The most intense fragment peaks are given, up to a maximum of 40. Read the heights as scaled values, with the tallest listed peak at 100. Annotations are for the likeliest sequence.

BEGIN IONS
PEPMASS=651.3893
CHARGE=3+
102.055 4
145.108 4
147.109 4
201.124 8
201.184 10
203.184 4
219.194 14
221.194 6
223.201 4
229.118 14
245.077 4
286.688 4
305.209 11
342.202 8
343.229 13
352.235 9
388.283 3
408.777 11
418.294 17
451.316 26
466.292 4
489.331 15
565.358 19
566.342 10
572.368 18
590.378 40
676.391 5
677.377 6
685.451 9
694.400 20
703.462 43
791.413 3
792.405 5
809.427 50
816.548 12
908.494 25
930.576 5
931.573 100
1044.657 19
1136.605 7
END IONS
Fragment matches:
- 451.316: y1
- 565.358: y2
- 694.400: y3
- 809.427: y4
- 908.494: y5
- 1136.605: y7
- 418.294: b1
- 489.331: b2
- 590.378: b3
- 703.462: b4
- 816.548: b5
- 931.573: b6
- 1044.657: b7
- 676.391: y3-H2O
- 677.377: y3-NH3
- 791.413: y4-H2O
- 792.405: y4-NH3
- 572.368: b3-H2O
- 685.451: b4-H2O
- 201.124: ID-CO internal
- 229.118: ID internal
- 245.077: DQ(+0.98) internal
- 342.202: IID internal
- 305.209: whole tag
Leading candidate: (+304.21)-LATIIDIVDQ(+0.98)NK(+304.21) (prob. 55%); else (+304.21)-LATIIDIVDQN(+0.98)K(+304.21) (prob. 45%)
Too few site-determining ions to place the modification firmly.
Precursor neutral mass: 1951.146 Da

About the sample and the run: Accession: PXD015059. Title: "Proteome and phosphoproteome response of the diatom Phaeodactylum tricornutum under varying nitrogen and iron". This one is from Phaeodactylum tricornutum. Proteins were digested with trypsin. Recorded on LTQ Orbitrap Velos.